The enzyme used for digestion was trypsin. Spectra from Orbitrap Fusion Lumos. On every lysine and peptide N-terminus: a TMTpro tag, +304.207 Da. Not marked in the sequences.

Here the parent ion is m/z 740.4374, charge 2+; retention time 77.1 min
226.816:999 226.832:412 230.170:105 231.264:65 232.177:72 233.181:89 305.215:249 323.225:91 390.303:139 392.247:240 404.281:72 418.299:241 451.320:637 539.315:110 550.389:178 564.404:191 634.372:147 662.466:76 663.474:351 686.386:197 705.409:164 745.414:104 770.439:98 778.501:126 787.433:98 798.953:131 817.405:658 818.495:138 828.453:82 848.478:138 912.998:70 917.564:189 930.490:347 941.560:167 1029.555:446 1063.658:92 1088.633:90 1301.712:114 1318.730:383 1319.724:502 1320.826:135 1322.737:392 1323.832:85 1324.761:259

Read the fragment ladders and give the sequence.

Given a precursor m/z of 740.4374 and a charge of 2+, the neutral mass equals 1478.860 Da.

From the C-terminus, the y series, with water plus one proton (19.018) as its origin:
y1 451.320: +432.302 = K(+304.21)
y2 550.389: +99.069 = V
y3 663.474: +113.085 = L/I
y4 778.501: +115.027 = D
y5 941.560: +163.059 = Y
y6 1088.633: +147.073 = F
Spacing between the final y ion and MH+: 391.23 = S with the terminal +304.21

b ladder, read from the N-terminal end, beginning with a proton (1.007):
b1 392.247: +391.240 = S with the terminal +304.21
b2 539.315: +147.068 = F
b4 817.405: +278.090 = a mass that would fit D + Y, or F + M, or M + M(+15.99)
b5 930.490: +113.085 = L/I
b6 1029.555: +99.065 = V
Final b -> MH+ less water: 432.30 = K(+304.21)

Spectrum assigned to SFYDLVK (calc. 1478.863 Da). Caveat: nothing in these steps tells L from I.

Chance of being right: 99%
Marked peaks: 305.215 = intact tag, 392.247 = b1, 451.320 = y1, 539.315 = b2, 550.389 = y2, 663.474 = y3, 778.501 = y4, 817.405 = b4, 930.490 = b5, 941.560 = y5, 1029.555 = b6, 1088.633 = y6
Probably mixed in: ISEALVLK, charge 2, m/z 740.98; its peaks: 564.404 = y2, 634.372 = b3, 705.409 = b4, 818.495 = b5, 917.564 = b6